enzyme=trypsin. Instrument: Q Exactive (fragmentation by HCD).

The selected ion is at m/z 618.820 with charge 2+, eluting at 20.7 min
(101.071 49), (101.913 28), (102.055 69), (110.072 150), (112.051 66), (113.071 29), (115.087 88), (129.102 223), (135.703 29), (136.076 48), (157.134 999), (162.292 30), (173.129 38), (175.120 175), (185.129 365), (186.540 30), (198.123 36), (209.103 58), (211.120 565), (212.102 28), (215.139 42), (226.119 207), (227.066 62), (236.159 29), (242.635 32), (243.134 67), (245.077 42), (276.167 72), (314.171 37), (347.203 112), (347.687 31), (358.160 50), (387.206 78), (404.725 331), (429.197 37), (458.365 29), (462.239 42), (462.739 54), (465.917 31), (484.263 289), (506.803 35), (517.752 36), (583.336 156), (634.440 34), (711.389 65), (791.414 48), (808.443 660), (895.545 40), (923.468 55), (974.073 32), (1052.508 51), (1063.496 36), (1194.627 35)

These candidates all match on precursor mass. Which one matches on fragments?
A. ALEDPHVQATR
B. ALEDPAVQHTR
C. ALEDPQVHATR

Choose C, ALEDPQVHATR. Matching b and y ions: 12 for A, 11 for B and 14 for C.

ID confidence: 0.99
Annotated peaks:
- a(2), 157.134
- y(7), 808.443
- b(2), 185.129
- y(7)^2+, 404.725
- y(4), 484.263
- int PQ, 226.119
- y(1), 175.120
- y(5), 583.336
- imm(H), 110.072
- y(3), 347.203
- y(2), 276.167
- imm(E), 102.055
- int LE, 243.134
- y(6), 711.389
- int ED-H2O, 227.066
- int HA, 209.103
- y(8), 923.468
- y(9), 1052.508
- int LED, 358.160
- imm(Q), 101.071
- y(7)-NH3, 791.414
- int ED, 245.077
- int LE-CO, 215.139
- y(8)^2+, 462.239
- b(4), 429.197
- b(3), 314.171
- int PQ-CO, 198.123
- y(9)-H2O^2+, 517.752
- y(6)-NH3^2+, 347.687